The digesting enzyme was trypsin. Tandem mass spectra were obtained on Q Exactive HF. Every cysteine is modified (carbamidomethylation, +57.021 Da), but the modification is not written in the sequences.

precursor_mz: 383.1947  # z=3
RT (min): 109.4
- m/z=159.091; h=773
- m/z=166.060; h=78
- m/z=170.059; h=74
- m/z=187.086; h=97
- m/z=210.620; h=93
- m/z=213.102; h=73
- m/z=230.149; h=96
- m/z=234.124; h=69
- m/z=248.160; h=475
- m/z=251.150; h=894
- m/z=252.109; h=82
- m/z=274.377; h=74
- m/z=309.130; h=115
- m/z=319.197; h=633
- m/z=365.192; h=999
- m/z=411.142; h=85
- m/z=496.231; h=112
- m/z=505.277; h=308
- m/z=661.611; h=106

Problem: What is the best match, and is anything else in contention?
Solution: IHNMFWATK
Assignment confidence: very strong

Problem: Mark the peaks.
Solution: imm(W) at 159.091, y2-H2O+ at 230.149, y2+ at 248.160, b2+ at 251.150, internal-HN at 252.109, y3+ at 319.197, b3+ at 365.192, b4+ at 496.231, y4+ at 505.277

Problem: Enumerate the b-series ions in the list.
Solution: b2, b3 and b4.

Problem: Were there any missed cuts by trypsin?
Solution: Zero.

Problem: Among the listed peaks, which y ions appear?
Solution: y2, y3 and y4.